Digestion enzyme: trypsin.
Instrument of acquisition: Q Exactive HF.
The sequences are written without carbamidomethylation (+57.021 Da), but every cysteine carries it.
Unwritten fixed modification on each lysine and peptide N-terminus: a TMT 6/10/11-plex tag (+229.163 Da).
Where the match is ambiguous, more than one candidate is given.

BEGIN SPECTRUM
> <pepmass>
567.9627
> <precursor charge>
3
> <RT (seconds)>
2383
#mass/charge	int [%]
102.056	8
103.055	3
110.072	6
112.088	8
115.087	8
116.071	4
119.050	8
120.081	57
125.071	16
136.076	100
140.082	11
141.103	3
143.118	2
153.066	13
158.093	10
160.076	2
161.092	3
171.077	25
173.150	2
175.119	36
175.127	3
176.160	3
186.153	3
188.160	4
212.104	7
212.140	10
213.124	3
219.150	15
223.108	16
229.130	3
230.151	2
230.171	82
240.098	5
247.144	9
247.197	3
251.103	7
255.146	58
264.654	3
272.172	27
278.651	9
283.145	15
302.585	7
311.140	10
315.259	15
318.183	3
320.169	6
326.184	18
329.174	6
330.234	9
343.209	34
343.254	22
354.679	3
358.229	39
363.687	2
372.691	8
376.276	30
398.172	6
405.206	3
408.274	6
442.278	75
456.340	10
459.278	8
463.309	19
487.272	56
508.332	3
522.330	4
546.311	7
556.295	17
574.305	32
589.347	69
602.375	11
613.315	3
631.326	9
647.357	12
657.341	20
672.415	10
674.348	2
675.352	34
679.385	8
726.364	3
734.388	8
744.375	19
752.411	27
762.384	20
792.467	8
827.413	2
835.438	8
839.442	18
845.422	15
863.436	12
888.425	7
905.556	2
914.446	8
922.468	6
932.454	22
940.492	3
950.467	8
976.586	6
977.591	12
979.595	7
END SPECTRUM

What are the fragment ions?
175.119	y1 +R
272.172	y2 +P
343.209	y3 +A
442.278	y4 +V
589.347	y5 +F
752.411	y6 +Y
839.442	y7 +S
940.492	y8 +T
358.229	b1 +Q
487.272	b2 +E
574.305	b3 +S
675.352	b4 +T
762.384	b5 +S
863.436	b6 +T
950.467	b7 +S
158.093	y1-NH3
255.146	y2-NH3
326.184	y3-NH3
556.295	b3-H2O
657.341	b4-H2O
744.375	b5-H2O
845.422	b6-H2O
932.454	b7-H2O
330.234	a1
459.278	a2
546.311	a3
647.357	a4
734.388	a5
835.438	a6
922.468	a7
219.150	int(FV-CO)
223.108	int(SY-CO)
247.144	int(FV)
251.103	int(SY)
283.145	int(YF-CO)
311.140	int(YF)
318.183	int(FVA)
398.172	int(SYF)
102.056	imm. E
112.088	imm. R-NH3
120.081	imm. F
136.076	imm. Y
230.171	tag ion

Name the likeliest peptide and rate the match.
QESTSTSYFVAPR [99%]